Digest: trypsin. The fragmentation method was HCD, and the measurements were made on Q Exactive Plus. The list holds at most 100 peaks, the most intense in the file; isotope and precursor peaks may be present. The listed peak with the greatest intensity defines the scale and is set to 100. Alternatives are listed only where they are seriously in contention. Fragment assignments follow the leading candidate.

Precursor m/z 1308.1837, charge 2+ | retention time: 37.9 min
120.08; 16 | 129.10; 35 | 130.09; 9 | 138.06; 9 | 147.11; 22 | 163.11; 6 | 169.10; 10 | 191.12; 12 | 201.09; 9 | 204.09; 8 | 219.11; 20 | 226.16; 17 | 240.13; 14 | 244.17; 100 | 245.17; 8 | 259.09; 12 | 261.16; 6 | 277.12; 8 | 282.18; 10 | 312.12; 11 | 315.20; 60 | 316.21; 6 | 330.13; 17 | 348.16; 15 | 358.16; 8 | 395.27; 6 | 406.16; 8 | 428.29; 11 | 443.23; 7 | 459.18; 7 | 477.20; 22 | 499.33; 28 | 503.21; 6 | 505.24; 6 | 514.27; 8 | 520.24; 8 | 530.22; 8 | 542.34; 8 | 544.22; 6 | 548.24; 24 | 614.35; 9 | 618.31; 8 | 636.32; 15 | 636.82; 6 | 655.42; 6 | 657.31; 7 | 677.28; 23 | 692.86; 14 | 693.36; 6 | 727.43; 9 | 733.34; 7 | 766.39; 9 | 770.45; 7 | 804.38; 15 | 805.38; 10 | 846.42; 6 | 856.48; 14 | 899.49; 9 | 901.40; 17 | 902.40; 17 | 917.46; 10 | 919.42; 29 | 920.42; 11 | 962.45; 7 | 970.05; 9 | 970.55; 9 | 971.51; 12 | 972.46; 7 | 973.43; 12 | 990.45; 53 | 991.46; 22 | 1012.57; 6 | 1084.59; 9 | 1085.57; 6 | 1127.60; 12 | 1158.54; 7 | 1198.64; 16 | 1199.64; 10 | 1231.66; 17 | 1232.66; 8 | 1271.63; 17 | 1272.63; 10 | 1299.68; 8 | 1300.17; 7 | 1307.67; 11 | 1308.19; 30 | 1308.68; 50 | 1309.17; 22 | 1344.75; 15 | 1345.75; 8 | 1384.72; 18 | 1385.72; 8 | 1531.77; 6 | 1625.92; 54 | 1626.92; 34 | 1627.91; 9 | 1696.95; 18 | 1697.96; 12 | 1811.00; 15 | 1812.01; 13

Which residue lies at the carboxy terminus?
K (lysine).

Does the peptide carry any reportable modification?
None.

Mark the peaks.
{"147.11": "y1", "244.17": "y2", "315.20": "y3", "428.29": "y4", "499.33": "y5", "614.35": "y6", "727.43": "y7", "856.48": "y8", "971.51": "y9", "1084.59": "y10", "1231.66": "y11", "1344.75": "y12", "1625.92": "y15", "1696.95": "y16", "1811.00": "y17", "970.05": "y18^2+", "219.11": "b2", "348.16": "b3", "477.20": "b4", "548.24": "b5", "677.28": "b6", "805.38": "b7", "919.42": "b8", "990.45": "b9", "1158.54": "b11", "1271.63": "b12", "636.32": "b12^2+", "1384.72": "b13", "692.86": "b13^2+", "1531.77": "b14", "766.39": "b14^2+", "129.10": "y1-H2O", "130.09": "y1-NH3", "226.16": "y2-H2O", "901.40": "b8-H2O", "902.40": "b8-NH3", "973.43": "b9-NH3", "191.12": "a2", "520.24": "a5", "1299.68": "parent-NH3^2+", "1308.19": "parent^2+", "169.10": "AP internal", "201.09": "EA internal", "240.13": "APA internal", "259.09": "EE internal", "261.16": "IF internal", "277.12": "FE internal", "282.18": "PAI internal", "312.12": "EEA-H2O internal", "330.13": "EEA internal", "358.16": "IDE internal", "395.27": "PAII internal", "406.16": "FEE internal", "443.23": "AEKN internal", "655.42": "PAIIFI internal", "120.08": "F immonium", "245.17": "y2 isotope", "316.21": "y3 isotope", "636.82": "b12^2+ isotope", "693.36": "b13^2+ isotope", "920.42": "b8 isotope", "970.55": "y18^2+ isotope", "991.46": "b9 isotope", "1232.66": "y11 isotope", "1272.63": "b12 isotope", "1300.17": "parent-NH3^2+ isotope", "1308.68": "parent^2+ isotope", "1345.75": "y12 isotope", "1385.72": "b13 isotope", "1626.92": "y15 isotope", "1627.91": "y15 2nd isotope", "1697.96": "y16 isotope", "1812.01": "y17 isotope"}

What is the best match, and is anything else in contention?
AFEEAEKNAPAIIFIDELDAIAPK
Confidence: 0.99

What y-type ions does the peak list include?
y1, y2, y3, y4, y5, y6, y7, y8, y9, y10, y11, y12, y15, y16, y17 and y18.

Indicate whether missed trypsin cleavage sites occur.
The chain stayed uncut after K7, which makes 1.

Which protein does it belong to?
Transitional endoplasmic reticulum ATPase (VCP, P55072), residues 289 to 312.

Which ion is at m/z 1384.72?
The peak at m/z 1384.72 is the ion b13, which here means the first 13 residues (AFEEAEKNAPAII), charge 1+.